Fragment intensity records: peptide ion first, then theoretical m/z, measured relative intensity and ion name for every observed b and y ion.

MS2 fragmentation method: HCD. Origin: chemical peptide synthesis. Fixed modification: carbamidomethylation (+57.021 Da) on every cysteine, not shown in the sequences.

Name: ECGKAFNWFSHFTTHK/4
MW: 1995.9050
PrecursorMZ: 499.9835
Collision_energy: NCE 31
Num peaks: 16
147.113 100 y(1)
284.172 13 y(2)
385.701 46 y(6)^2
429.217 58 y(7)^2
486.267 50 y(4)
502.751 84 y(8)^2
569.951 52 y(14)^3
595.791 74 y(9)^2
623.295 12 y(15)^3
633.336 62 y(5)
652.812 27 y(10)^2
726.346 12 y(11)^2
761.865 25 y(12)^2
770.394 22 y(6)
857.426 41 y(7)
1004.495 24 y(8)

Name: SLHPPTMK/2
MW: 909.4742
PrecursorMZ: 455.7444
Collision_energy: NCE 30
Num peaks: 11
147.113 58 y(1)
201.123 13 b(2)
278.153 6 y(2)
338.182 42 b(3)
355.686 41 y(6)^2
379.201 6 y(3)
412.228 7 y(7)^2
476.254 15 y(4)
573.307 100 y(5)
633.336 6 b(6)
710.365 11 y(6)

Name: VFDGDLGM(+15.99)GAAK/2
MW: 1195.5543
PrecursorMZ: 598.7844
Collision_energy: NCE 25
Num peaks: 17
147.113 8 y(1)
218.150 5 y(2)
247.144 48 b(2)
289.187 1 y(3)
346.208 6 y(4)
362.171 15 b(3)
475.716 3 y(10)^2
493.244 4 y(5)
549.250 29 y(11)^2
550.265 30 y(6)
647.304 3 b(6)
663.349 19 y(7)
704.325 3 b(7)
778.376 8 y(8)
835.398 28 y(9)
950.425 100 y(10)
1097.493 13 y(11)

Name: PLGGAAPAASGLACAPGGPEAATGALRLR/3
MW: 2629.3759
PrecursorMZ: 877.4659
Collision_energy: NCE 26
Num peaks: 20
175.119 6 y(1)
211.144 21 b(2)
268.166 11 b(3)
325.187 14 b(4)
396.224 17 b(5)
467.261 40 b(6)
683.383 6 y(14)^2
706.388 3 b(9)
718.902 3 y(15)^2
834.436 5 y(17)^2
919.489 6 y(19)^2
963.005 8 y(20)^2
963.526 12 b(12)
998.523 7 y(21)^2
1082.568 100 y(23)^2
1118.087 24 y(24)^2
1153.605 8 y(25)^2
1182.116 6 y(26)^2
1210.627 55 y(27)^2
1267.169 7 y(28)^2